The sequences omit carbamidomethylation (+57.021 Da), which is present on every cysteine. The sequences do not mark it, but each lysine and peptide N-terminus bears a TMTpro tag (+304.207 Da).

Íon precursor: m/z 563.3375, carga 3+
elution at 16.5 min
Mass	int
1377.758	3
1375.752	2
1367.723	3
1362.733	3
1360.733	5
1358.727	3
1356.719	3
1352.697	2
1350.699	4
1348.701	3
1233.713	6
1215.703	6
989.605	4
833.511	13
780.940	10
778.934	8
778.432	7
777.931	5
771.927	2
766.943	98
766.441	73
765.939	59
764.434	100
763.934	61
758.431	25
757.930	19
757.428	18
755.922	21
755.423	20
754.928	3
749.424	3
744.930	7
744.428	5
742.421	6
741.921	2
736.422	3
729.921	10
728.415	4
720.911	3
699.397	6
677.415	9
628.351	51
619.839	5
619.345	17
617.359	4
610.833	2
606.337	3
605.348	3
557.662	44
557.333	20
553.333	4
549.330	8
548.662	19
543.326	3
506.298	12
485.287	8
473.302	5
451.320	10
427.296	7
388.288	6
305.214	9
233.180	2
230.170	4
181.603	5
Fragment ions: nothing assigned
Proposed peptide: unknown

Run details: The sample analysed here came from Mus musculus. The digestion used trypsin. The peptide ions were fragmented by HCD; the mass spectrometer was Orbitrap Eclipse.